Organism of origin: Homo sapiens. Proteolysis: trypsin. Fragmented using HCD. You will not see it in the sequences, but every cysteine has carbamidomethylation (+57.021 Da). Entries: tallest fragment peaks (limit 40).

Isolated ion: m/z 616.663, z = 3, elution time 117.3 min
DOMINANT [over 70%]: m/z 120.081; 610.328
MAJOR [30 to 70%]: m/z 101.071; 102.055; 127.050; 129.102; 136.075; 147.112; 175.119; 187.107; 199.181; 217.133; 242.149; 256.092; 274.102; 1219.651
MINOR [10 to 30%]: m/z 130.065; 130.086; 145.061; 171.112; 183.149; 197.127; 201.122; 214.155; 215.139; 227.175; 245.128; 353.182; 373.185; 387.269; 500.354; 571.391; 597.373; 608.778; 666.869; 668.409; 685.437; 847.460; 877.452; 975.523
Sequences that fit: {"GSELQLPFQACLKVEK as its M+1 isotope": "fairly confident, 90%"}
Elemental formula: C82H135N21O25S
Calculated monoisotopic mass: 1845.9659 Da
Protein's organism: Homo sapiens
Neutral mass: 1846.967 Da (M+1 peak)
Annotation:
y10²⁺ 610.328
immonium F 120.081
b3-H2O 256.092
y1-H2O 129.102
immonium E 102.055
int(LQ) 242.149
b2-H2O 127.050
b3 274.102
int(PF-CO) 217.133
y1 147.112
y10 1219.651
immonium Q 101.071
y11²⁺ 666.869
int(LQ-CO) 214.155
b2 145.061
y1-NH3 130.086
int(PF) 245.128
y8 975.523
y7 847.460
int(PFQ) 373.185